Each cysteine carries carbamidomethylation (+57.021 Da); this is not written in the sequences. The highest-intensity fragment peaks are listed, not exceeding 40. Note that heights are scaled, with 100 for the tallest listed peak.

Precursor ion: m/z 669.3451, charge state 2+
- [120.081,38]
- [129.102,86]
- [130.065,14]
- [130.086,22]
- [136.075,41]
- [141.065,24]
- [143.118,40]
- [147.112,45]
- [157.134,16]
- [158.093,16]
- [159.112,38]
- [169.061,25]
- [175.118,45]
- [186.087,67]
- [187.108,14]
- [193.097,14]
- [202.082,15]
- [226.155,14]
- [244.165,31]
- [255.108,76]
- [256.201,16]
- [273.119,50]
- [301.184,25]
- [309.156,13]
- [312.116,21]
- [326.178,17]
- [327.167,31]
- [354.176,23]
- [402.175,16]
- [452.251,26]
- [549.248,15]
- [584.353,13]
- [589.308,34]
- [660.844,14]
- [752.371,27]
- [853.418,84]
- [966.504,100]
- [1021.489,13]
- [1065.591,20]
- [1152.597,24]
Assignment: ANSVITYHFSAK [secure, 99%]
Monoisotopic mass: 1336.6776 Da; Intensity explained: 70%; Bonds covered: 8 of 11; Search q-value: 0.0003
Identified fragments: 120.081 immonium F | 129.102 y1-H2O | 130.086 y1-NH3 | 136.075 immonium Y | 147.112 y1 | 158.093 a2 | 159.112 internal-SV-CO | 169.061 b2-NH3 | 186.087 b2 | 187.108 internal-SV | 202.082 internal-NS | 255.108 b3-H2O | 273.119 b3 | 354.176 b4-H2O | 402.175 internal-TYH | 452.251 y4 | 549.248 internal-TYHF | 589.308 y5 | 752.371 y6 | 853.418 y7 | 966.504 y8 | 1152.597 y10

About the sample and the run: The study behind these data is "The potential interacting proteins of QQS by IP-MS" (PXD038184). Species sampled: Arabidopsis thaliana. Conditions of this sample: material: anthers; time: flower stage 12-15; extract: immunoprecipitate. The enzyme used for digestion was trypsin. Data were collected with HCD fragmentation on LTQ.